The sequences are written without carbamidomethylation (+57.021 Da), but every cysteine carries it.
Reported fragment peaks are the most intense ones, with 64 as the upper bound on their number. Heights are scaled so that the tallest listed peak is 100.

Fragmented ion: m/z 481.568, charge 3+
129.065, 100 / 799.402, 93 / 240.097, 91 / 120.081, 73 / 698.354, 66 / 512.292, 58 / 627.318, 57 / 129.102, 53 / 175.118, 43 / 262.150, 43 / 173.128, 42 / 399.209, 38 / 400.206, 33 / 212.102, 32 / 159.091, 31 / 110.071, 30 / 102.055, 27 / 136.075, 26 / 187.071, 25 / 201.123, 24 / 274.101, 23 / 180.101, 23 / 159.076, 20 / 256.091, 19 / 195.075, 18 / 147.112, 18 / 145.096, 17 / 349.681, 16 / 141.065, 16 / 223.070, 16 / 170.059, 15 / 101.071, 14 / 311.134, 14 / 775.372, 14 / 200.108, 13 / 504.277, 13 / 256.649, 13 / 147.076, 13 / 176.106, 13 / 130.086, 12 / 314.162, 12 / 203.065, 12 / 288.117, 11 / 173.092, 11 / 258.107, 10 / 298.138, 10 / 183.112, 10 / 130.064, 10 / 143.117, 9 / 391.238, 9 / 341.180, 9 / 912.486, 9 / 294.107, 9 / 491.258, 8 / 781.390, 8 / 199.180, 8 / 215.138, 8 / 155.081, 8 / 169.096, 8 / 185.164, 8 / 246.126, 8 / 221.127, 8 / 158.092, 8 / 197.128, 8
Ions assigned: y1 +R 175.12; y2 +S 262.15; y3 +H 399.21; y3 2+ 200.11; y4 +L 512.29; y4 2+ 256.65; y5 +D 627.32; y5 2+ 314.16; y6 +A 698.35; y6 2+ 349.68; y7 +T 799.40; y7 2+ 400.21; y8 +L 912.49; b2 +EQ 258.11; y1-NH3 158.09; y7-H2O 781.39; y9-H2O 2+ 491.26; b2-H2O 240.10; b3-H2O 311.13; a1 102.06; int(TA-CO) 145.10; int(TA-H2O) 155.08; int(AD-CO) 159.08; int(TA) 173.09; int(SL-CO) 173.13; int(SL-H2O) 183.11; int(AD) 187.07; int(LT-H2O) 197.13; int(SL) 201.12; int(DS) 203.07; int(LT) 215.14; int(ADS-H2O) 256.09; int(ADS) 274.10; int(TAD) 288.12; Imm-Q 101.07; Imm-H 110.07
Potential peptides:
1. EQADSLTADLHSR: secure
Mods: none | Theoretical neutral mass: 1441.6797 Da | Matched intensity: 62% | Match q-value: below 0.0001 | From protein: Citrate synthase (PHATRDRAFT_30145, B7G9P5) | Protein positions: 139-151 | Precursor neutral mass: 1441.682 Da

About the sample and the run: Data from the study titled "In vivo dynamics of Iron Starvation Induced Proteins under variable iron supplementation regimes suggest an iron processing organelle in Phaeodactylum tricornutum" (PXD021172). Sample organism: Phaeodactylum tricornutum. Recorded for this sample: material: cells. Cleavage enzyme: trypsin. The spectra were recorded on Q Exactive Plus.